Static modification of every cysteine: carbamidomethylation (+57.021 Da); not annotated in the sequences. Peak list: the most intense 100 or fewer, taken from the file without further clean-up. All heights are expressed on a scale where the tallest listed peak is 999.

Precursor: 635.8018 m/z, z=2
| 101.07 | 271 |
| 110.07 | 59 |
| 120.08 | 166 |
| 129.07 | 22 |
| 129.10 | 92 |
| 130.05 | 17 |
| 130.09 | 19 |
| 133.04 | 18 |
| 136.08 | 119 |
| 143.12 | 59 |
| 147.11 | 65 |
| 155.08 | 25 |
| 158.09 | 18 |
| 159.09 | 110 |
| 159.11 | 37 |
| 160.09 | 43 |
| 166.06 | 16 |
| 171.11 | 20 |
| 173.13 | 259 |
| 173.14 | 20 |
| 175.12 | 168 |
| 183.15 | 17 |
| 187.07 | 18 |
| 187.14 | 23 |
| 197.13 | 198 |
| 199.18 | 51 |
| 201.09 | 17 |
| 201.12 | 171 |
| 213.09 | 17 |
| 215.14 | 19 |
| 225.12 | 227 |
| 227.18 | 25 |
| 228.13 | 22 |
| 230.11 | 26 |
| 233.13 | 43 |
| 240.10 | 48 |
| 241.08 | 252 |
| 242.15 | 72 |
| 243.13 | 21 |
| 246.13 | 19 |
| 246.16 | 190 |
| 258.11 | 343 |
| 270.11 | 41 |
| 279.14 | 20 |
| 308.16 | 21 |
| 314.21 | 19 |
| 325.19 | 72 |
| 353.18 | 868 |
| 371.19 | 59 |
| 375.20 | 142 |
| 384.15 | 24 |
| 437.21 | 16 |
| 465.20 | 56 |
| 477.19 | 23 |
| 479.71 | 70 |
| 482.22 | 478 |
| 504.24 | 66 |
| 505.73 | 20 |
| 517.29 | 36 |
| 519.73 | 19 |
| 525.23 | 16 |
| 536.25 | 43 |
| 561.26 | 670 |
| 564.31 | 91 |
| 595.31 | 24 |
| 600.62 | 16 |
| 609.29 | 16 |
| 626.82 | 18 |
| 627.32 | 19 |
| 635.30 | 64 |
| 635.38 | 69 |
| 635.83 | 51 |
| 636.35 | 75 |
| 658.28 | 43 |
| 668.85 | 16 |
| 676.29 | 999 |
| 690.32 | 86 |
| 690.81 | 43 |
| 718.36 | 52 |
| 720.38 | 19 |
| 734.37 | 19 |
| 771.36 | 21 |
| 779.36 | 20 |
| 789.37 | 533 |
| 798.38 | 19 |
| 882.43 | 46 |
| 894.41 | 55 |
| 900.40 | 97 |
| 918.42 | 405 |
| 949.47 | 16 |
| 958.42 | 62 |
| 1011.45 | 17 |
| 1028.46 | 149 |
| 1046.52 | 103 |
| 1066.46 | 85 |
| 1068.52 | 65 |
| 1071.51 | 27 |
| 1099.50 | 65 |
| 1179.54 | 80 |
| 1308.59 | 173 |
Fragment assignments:
175.12  y(1)
246.16  y(2)
375.20  y(3)
504.24  y(4)
561.26  y(5)
676.29  y(6)
789.37  y(7)
918.42  y(8)
225.12  b(2)
353.18  b(3)
482.22  b(4)
595.31  b(5)
158.09  y(1)-NH3
658.28  y(6)-H2O
771.36  y(7)-H2O
900.40  y(8)-H2O
1028.46  y(9)-H2O
465.20  b(4)-NH3
197.13  a(2)
325.19  a(3)
187.07  int. GE
201.09  int. EA
215.14  int. EL-CO
230.11  int. QE-CO
240.10  int. QE-H2O
242.15  int. LQ
243.13  int. EL
258.11  int. QE
371.19  int. LQE
101.07  immonium Q
Proposed peptide: [-17.0265]-QLQELDGEEAR, confident, 99%
Elemental formula: C52H83N15O22
Calculated monoisotopic mass: 1269.5837 Da
Intensity explained: 63%
Precursor neutral mass: 1269.589 Da
Order not fixed by the main ion series: Q1-L2

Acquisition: The sample comes from Arabidopsis thaliana. Sample conditions: strain: Col-0; material: root; treatment: biotin 150 µM, 1 h; extract: streptavidin pull-down of biotinylated proteins. The protease here was trypsin. Tandem mass spectra were obtained on Q Exactive HF. Note that fragments of known charge are reported as if singly charged.